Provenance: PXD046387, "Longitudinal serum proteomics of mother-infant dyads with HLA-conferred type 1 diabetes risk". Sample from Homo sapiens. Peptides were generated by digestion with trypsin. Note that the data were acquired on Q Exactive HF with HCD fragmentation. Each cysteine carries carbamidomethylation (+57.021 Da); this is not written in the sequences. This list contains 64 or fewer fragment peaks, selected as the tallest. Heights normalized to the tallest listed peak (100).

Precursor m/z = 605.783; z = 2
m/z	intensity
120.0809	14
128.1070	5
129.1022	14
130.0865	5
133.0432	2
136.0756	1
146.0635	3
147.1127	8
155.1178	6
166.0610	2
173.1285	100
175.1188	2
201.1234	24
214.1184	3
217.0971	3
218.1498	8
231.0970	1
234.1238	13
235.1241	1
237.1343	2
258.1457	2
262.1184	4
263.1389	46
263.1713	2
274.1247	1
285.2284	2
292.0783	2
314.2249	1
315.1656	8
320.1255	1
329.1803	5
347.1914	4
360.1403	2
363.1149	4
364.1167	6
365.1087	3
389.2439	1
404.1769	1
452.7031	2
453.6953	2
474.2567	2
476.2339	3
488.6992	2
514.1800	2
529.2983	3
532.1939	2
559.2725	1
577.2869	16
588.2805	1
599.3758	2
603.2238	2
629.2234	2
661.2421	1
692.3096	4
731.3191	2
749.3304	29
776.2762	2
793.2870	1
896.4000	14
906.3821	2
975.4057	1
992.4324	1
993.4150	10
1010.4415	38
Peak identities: y1 +K = 147.1127; y2 +A = 218.1498; y3 +E = 347.1914; y4 +E = 476.2339; y5 +T = 577.2869; y6 +D = 692.3096; y7 +G = 749.3304; y8 +F = 896.4000; y9 +N = 1010.4415; b2 +TV = 201.1234; b3 +N = 315.1656; b9 = 993.4150; y1-H2O = 129.1022; y1-NH3 = 130.0865; y3-H2O = 329.1803; y5-H2O = 559.2725; y7-H2O = 731.3191; y9-H2O = 992.4324; b9-H2O = 975.4057; a2 = 173.1285; internal-VN = 214.1184; internal-TE = 231.0970; internal-NF-CO = 234.1238; internal-NF = 262.1184; internal-FGD = 320.1255; internal-TEE = 360.1403; immonium F = 120.0809
Leading candidate: TVNFGDTEEAK [99%]
Formula: C51H79N13O21
Matched intensity: 73%
Cleavages seen: 9 of 10
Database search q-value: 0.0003
From protein: Alpha-1-antitrypsin (SERPINA1, P01009)
Taxon: Homo sapiens
Measured neutral mass: 1209.551 Da
Termini: one end was not made by the enzyme